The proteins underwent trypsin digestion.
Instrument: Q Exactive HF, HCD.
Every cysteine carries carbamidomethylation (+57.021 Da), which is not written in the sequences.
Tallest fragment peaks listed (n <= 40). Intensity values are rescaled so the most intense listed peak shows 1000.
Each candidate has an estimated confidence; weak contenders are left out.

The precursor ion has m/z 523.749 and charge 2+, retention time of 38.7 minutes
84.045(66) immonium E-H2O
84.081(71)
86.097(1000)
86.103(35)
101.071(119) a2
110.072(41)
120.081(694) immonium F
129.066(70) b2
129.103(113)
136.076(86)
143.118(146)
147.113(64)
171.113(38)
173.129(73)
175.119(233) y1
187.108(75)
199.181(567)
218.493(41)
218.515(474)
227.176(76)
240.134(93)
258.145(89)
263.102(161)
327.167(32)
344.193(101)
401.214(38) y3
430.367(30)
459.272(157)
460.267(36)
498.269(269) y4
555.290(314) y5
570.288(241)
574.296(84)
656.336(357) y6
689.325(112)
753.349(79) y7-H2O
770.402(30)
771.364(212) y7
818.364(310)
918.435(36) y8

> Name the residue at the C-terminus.
Arginine (R)

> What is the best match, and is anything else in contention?
GAFDTGPPER
Match probability: 0.99
Not ruled out: none in contention

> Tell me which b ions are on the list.
b2.

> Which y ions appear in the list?
y1, y3, y4, y5, y6, y7 and y8.

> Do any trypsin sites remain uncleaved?
It has none.

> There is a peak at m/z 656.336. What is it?
The ion y6 gives the peak at m/z 656.336; it corresponds to the last 6 residues (TGPPER), charge 1+.